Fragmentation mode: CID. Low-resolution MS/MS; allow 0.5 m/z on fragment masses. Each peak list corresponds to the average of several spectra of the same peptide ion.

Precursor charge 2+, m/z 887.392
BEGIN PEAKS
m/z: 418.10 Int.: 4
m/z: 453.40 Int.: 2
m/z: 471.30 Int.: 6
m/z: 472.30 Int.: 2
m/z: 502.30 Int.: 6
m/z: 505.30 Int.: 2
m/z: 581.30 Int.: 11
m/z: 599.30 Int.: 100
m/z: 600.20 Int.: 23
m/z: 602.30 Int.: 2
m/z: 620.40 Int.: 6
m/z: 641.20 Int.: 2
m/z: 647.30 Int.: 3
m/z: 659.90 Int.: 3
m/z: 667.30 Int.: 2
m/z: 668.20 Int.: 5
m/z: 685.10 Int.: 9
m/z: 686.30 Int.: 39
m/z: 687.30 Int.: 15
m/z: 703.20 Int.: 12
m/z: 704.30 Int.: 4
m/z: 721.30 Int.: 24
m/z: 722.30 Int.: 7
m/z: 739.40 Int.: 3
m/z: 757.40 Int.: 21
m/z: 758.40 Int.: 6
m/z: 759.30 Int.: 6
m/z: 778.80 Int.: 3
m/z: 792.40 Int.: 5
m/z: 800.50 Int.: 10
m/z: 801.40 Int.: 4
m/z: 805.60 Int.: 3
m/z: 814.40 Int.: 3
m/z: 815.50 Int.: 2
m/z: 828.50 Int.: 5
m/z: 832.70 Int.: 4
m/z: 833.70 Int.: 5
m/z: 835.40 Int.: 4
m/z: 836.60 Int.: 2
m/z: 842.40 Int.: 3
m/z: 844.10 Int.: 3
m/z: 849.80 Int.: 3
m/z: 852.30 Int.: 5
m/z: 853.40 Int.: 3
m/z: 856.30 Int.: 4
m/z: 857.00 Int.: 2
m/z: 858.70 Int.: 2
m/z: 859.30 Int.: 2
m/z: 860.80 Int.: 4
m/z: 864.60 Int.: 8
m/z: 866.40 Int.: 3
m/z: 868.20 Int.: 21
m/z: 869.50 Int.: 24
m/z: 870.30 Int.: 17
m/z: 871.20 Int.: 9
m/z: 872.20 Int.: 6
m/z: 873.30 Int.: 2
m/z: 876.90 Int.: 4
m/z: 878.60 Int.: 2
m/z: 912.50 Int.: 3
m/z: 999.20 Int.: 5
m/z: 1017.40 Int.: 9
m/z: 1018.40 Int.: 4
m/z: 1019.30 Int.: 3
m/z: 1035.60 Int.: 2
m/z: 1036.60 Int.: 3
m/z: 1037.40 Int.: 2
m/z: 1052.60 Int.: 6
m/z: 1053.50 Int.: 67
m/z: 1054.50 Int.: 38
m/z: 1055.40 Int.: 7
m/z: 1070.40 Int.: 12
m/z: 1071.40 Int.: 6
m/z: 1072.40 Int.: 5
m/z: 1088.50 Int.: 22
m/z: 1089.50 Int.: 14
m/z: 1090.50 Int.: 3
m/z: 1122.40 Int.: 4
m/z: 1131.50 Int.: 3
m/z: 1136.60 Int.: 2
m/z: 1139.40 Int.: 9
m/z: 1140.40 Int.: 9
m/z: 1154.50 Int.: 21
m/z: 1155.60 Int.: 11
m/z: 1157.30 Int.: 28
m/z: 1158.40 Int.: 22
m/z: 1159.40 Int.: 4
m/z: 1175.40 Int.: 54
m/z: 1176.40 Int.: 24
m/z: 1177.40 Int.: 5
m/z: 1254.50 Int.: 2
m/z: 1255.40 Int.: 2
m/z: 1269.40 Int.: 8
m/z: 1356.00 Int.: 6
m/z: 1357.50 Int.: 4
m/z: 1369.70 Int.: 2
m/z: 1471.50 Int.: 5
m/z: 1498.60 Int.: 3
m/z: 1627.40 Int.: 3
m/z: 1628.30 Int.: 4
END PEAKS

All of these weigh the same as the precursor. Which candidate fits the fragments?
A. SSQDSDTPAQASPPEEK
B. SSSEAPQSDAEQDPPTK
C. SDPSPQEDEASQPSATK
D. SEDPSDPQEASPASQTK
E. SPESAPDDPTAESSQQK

A
Match counts for b and y ions: 20 for A, 7 for B, 4 for C, 4 for D and 6 for E.

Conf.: firm
Fragment matches: 418.10 -> b4, 502.30 -> y4, 505.30 -> b5, 581.30 -> y5-H2O, 599.30 -> y5, 600.20 -> y5 M+1, 686.30 -> y6, 687.30 -> y6 M+1, 703.20 -> b7-H2O, 721.30 -> b7, 722.30 -> b7 M+1, 739.40 -> y7-H2O, 757.40 -> y7, 758.40 -> y7 M+1, 800.50 -> y15^2+, 1017.40 -> b10, 1018.40 -> b10 M+1, 1053.50 -> y10, 1054.50 -> y10 M+1, 1070.40 -> b11-H2O, 1088.50 -> b11, 1089.50 -> b11 M+1, 1136.60 -> y11-H2O, 1154.50 -> y11, 1155.60 -> y11 M+1, 1175.40 -> b12, 1176.40 -> b12 M+1, 1254.50 -> b13-H2O, 1369.70 -> b14, 1498.60 -> b15